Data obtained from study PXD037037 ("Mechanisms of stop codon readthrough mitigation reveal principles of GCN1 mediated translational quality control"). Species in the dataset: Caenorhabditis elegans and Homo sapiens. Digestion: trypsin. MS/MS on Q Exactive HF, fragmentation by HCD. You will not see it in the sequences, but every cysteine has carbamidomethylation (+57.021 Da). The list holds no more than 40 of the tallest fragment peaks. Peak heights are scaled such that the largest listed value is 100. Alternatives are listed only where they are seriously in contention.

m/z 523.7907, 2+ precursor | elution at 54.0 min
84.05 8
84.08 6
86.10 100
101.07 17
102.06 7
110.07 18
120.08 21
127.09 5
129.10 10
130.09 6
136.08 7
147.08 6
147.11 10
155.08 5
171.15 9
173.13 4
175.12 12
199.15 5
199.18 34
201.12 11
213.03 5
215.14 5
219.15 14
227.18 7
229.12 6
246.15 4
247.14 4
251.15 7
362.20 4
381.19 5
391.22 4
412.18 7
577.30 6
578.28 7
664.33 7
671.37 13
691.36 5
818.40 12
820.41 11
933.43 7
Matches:
1) IIELSENTK	almost certain, 99%
Mods: none
Monoisotopic mass: 1045.5655 Da
Cleavages seen: 5 of 8
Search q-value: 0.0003
Organism: Caenorhabditis elegans
Order not shown by the fragments: S5-E6, N7-T8
Fragment ions: y1 at 147.11, y3 at 362.20, y5 at 578.28, y6 at 691.36, y7 at 820.41, b2 at 227.18, y1-H2O at 129.10, y1-NH3 at 130.09, a2 at 199.18, internal LS-CO at 173.13, internal LS at 201.12, imm. E-H2O at 84.05, imm. K-NH3 at 84.08, imm. L/I at 86.10, imm. E at 102.06